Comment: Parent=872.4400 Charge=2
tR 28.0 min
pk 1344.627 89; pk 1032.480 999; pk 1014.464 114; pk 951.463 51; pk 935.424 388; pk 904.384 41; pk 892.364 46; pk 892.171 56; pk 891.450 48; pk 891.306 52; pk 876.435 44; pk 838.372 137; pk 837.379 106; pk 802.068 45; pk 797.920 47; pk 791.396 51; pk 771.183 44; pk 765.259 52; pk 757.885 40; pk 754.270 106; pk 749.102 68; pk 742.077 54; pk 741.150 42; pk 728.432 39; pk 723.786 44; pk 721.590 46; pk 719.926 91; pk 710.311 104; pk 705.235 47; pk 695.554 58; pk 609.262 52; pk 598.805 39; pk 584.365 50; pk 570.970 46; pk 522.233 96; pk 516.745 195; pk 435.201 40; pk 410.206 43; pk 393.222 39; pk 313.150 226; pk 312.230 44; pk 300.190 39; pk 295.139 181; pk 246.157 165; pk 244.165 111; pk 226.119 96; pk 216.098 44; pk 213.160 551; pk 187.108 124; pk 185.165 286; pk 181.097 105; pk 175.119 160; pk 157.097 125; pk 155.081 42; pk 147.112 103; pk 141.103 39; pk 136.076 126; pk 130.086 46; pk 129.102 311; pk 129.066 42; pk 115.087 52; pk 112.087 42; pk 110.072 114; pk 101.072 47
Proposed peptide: VLVSPTNPPGATSSC(+57.02)QK with an M+1 precursor
Confidence: 90%
PTMs: carbamidomethylation on C15; Formula: C73H123N21O26S; Calculated mass: 1741.8669 Da; Explained intensity: 64%; Precursor neutral mass: 1742.865 Da (M+1 peak)
Identified fragments: Q immonium 101.072 | int GA 129.066 | y1-H2O 129.102 | y1-NH3 130.086 | y1 147.112 | int PG 155.081 | a2 185.165 | int VS 187.108 | b2 213.160 | int TN 216.098 | int PGA 226.119 | int PTN-H2O 295.139 | int LVS 300.190 | b3 312.230 | int PTN 313.150 | int PTNP 410.206 | y3 435.201 | y10^2 516.745 | y4 522.233 | y5 609.262 | y6 710.311 | y8 838.372 | y9 935.424 | y10-H2O 1014.464 | y10 1032.480 | y13 1344.627

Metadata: The biological material was derived from Homo sapiens. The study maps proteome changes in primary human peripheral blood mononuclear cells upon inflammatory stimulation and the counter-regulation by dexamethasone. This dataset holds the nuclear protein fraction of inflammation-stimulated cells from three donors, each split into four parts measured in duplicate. Recorded for this sample: material: peripheral blood mononuclear cells; treatment: inflammatory stimulation; extract: nuclear proteins; method: Q Exactive LC-MS/MS. Proteolysis: trypsin. Fragmentation method: HCD.